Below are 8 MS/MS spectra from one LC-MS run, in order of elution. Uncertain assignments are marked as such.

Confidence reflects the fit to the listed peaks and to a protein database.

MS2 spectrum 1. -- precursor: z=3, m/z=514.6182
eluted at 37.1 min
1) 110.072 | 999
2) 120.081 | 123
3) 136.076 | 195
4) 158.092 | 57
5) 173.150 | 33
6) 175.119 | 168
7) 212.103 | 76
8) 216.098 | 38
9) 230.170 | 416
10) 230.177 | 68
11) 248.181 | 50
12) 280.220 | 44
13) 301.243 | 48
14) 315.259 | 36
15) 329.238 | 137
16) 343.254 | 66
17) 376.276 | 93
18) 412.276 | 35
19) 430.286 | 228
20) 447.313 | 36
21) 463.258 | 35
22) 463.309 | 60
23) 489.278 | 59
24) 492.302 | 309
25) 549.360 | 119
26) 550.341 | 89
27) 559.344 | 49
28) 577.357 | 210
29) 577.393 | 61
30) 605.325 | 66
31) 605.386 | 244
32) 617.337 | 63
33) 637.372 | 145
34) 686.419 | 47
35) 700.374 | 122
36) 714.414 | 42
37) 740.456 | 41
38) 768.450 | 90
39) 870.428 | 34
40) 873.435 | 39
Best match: (tmt)-LSFHQT(-h2o)QVSQR 90%
Fragment matches: 110.072: imm(H); 120.081: imm(F); 158.092: y1-NH3; 175.119: y1; 212.103: internal QT(-h2o); 216.098: internal SQ; 230.170: tag ion; 315.259: a1; 343.254: b1; 412.276: b2-H2O; 430.286: b2; 463.258: b6++; 489.278: y4; 549.360: a3; 559.344: b3-H2O; 577.357: b3; 617.337: y5; 686.419: a4; 700.374: y6; 714.414: b4

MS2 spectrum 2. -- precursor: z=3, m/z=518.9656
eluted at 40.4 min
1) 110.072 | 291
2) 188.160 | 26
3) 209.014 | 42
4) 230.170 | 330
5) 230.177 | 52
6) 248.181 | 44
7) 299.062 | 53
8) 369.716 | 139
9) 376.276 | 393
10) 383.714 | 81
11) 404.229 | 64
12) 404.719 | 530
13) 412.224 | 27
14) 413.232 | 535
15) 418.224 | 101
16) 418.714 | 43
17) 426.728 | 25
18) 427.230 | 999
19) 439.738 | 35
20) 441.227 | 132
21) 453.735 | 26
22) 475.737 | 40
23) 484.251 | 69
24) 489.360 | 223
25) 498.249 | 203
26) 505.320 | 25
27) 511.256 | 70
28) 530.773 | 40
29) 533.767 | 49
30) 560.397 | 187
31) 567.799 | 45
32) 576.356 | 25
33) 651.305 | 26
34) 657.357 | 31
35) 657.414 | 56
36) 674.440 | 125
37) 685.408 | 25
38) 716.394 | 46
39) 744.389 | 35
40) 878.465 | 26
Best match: (tmt)-PFS(-h2o)NSHNALK(tmt) 60%; or (tmt)-PFSNS(-h2o)HNALK(tmt) 25%; or none of these 15%
Localization is not certain.
Fragment matches for the leading candidate: 110.072: imm(H); 230.170: tag ion; 376.276: y1; 441.227: b6++; 489.360: y2; 498.249: b7++; 533.767: b8++; 560.397: y3; 657.357: b4; 657.414: y4-NH3; 674.440: y4; 716.394: a5; 744.389: b5

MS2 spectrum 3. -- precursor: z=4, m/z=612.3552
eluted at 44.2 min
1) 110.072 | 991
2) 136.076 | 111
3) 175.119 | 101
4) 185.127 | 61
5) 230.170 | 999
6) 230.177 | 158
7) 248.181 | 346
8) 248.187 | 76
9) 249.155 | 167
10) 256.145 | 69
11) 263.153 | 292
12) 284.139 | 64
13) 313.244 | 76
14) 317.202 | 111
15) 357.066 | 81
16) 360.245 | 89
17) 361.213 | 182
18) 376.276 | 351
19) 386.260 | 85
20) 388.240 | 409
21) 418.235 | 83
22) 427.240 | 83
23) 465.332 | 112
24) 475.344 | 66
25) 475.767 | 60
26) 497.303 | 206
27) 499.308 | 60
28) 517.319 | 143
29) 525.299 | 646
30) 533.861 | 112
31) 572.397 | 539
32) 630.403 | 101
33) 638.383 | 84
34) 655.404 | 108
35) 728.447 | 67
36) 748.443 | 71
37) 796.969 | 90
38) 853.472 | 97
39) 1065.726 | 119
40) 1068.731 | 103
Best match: (tmt)-SAHLTNPWNEHK(tmt)PVK(tmt) at M+1 99%
Fragment matches: 110.072: imm(H); 230.170: tag ion; 256.145: internal PW-CO; 263.153: b3++; 284.139: internal PW; 317.202: b1; 360.245: a2; 361.213: b5-H2O++; 376.276: y1; 388.240: b2; 418.235: b6-H2O++; 427.240: b6++; 465.332: y4++; 475.344: y2; 475.767: b7++; 497.303: a3; 525.299: b3; 533.861: y5++; 572.397: y3; 638.383: b4; 655.404: y7++; 748.443: y8++; 796.969: y9++; 853.472: b6

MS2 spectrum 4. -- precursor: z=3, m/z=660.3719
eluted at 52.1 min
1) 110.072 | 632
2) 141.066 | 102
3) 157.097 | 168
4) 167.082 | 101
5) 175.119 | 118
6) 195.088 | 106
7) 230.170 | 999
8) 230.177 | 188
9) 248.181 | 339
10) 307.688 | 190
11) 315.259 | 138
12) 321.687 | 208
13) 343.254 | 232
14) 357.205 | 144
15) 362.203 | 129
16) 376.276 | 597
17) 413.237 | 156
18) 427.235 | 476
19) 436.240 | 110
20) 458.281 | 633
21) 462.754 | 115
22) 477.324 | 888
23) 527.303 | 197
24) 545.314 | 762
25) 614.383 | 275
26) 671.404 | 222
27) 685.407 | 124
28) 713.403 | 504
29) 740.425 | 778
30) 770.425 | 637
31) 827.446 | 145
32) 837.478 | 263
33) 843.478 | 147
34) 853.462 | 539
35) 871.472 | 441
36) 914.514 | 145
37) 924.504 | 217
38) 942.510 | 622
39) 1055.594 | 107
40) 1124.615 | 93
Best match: no reliable match

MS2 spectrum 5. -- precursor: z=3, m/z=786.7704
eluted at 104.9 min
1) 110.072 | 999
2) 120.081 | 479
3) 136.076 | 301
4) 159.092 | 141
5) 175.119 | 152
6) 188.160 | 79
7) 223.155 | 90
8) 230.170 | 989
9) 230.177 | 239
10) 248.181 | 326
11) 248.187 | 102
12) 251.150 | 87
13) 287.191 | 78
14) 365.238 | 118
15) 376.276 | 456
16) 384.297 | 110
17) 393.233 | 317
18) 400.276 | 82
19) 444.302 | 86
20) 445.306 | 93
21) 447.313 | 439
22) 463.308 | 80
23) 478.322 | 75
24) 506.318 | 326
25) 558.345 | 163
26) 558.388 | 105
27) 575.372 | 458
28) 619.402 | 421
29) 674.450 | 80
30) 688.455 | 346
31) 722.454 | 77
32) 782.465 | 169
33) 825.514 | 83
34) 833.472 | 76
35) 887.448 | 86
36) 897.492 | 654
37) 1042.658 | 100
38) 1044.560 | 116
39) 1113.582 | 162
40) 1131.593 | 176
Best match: (tmt)-YILYDFSVTSNHLQAK(tmt) at M+1 99%
Fragment matches: 110.072: imm(H); 120.081: imm(F); 136.076: imm(Y); 223.155: internal HL-CO; 230.170: tag ion; 251.150: internal HL; 365.238: a1; 376.276: y1; 393.233: b1; 447.313: y2; 478.322: a2; 506.318: b2; 558.345: y3-NH3; 575.372: y3; 619.402: b3; 688.455: y4; 782.465: b4; 825.514: y5; 897.492: b5; 1044.560: b6; 1113.582: b7-H2O; 1131.593: b7

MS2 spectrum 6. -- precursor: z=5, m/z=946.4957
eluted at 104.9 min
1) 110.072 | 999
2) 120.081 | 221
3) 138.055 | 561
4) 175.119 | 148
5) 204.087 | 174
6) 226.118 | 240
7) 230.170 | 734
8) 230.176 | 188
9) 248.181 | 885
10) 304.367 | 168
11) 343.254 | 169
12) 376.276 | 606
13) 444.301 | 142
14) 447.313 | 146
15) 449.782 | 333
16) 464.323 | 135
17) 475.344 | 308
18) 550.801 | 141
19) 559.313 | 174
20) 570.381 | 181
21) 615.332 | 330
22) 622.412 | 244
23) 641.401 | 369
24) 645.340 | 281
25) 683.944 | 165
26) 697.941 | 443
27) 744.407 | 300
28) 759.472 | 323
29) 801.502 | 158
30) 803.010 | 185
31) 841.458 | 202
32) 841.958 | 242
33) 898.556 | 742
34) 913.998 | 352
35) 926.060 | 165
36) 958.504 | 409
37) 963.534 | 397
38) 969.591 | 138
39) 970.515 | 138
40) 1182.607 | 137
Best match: (tmt)-GLQVMNLENEFSPLNILEPFC(cam)LANAAYLGGQEMMEVVK(tmt) at M+1 45%; or (tmt)-K(tmt)LNLAPAATTSNEPSGNNPPTHLSLDPTNAENTASQSPRTR 5%; or none of these 50%
The evidence is split between these peptides.
Fragment matches for the leading candidate: 120.081: imm(F); 230.170: tag ion; 376.276: y1; 475.344: y2; 1182.607: precursor++++

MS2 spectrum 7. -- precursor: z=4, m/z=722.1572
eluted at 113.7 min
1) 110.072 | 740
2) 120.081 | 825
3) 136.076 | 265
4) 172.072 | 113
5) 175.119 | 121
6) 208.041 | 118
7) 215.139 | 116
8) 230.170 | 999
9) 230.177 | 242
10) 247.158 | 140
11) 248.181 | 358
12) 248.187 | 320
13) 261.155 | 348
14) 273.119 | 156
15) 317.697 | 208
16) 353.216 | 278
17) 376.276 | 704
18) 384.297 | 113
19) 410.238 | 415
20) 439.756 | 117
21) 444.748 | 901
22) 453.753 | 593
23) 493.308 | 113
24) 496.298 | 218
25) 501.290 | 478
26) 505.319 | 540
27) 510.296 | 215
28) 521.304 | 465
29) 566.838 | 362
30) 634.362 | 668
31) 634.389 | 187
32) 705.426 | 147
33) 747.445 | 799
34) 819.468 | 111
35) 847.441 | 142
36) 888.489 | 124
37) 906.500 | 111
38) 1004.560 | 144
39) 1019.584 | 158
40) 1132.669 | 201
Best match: (tmt)-GPHLANSILFQSSGLTNGIIEEK(tmt) at M+2 95%
Fragment matches: 110.072: imm(H); 120.081: imm(F); 172.072: internal NG; 215.139: internal LT; 230.170: tag ion; 261.155: b3++; 273.119: internal ANS; 317.697: b4++; 353.216: b5++; 376.276: y1; 410.238: b6++; 444.748: b7-H2O++; 453.753: b7++; 493.308: a3; 501.290: b8-H2O++; 505.319: y2; 510.296: b8++; 521.304: b3; 566.838: b9++; 634.362: y3; 634.389: b4; 705.426: b5; 747.445: y4; 819.468: b6; 888.489: b7-H2O; 906.500: b7; 1019.584: b8; 1132.669: b9

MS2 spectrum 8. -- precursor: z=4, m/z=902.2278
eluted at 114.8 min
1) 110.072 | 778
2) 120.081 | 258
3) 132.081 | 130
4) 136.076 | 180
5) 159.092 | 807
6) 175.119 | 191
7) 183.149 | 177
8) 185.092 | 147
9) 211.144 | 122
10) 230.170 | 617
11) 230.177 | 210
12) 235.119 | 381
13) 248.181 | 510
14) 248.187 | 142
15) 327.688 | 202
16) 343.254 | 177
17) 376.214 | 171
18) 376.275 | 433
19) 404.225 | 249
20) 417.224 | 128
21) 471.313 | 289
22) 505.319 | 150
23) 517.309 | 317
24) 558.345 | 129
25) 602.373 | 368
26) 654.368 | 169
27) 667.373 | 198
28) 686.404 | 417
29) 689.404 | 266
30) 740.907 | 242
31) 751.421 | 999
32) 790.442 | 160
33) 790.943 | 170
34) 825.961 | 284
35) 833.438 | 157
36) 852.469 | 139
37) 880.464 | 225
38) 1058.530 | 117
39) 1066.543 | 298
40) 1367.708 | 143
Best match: (tmt)-LQSQM(ox)SGQQLVEQSHVVLSTLWEPHITQR at M+1 98%
Fragment matches: 110.072: imm(H); 159.092: imm(W); 175.119: y1; 230.170: tag ion; 235.119: internal PH; 327.688: y5++; 343.254: b1; 376.214: y6++; 404.225: y3; 471.313: b2; 517.309: y4; 558.345: b3; 654.368: y5; 686.404: b4; 751.421: y6; 833.438: b5; 880.464: y7; 1066.543: y8; 1367.708: y11

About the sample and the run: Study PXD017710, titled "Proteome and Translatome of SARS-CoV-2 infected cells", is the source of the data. Organism(s): Homo sapiens. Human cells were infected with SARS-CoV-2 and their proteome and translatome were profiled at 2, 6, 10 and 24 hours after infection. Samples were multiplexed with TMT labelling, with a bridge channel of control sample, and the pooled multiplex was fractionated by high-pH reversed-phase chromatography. Digestion was done with trypsin. Mass spectrometer Q Exactive HF, fragmentation HCD.